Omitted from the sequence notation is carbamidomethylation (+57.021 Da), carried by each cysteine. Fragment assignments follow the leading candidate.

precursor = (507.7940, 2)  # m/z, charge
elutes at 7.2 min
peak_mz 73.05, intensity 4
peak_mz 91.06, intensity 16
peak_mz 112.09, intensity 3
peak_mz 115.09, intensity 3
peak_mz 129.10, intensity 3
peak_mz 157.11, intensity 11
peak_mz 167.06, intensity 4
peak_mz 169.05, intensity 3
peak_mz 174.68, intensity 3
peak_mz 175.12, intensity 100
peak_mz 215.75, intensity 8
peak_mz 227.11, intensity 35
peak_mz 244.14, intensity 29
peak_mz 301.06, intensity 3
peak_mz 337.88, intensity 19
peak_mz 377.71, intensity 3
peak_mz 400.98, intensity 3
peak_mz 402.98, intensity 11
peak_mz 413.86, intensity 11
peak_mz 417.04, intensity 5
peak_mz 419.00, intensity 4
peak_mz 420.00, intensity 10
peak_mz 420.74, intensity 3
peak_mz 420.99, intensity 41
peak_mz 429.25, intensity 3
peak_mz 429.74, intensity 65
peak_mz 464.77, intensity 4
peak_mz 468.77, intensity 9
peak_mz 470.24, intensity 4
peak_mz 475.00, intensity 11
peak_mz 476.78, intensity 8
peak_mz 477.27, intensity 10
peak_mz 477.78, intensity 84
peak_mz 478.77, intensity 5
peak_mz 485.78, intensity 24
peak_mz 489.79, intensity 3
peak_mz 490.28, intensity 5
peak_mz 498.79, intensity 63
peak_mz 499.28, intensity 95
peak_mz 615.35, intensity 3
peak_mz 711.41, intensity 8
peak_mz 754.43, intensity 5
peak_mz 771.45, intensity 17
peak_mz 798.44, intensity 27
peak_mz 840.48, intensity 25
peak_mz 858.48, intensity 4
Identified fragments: 175.12 y1, 771.45 y6, 244.14 b2, 470.24 b4, 840.48 b7, 420.74 b7²⁺, 157.11 y1-H2O, 754.43 y6-NH3, 377.71 y6-NH3²⁺, 227.11 b2-NH3, 498.79 precursor-H2O²⁺, 499.28 precursor-NH3²⁺, 112.09 immonium R-NH3
Hits: {"SRPELTRR": 0.60}
Precursor neutral mass: 1013.573 Da

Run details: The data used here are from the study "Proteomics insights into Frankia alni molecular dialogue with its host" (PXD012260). The analysed material came from Frankia alni ACN14a. Digest: trypsin. The instrument was Q Exactive.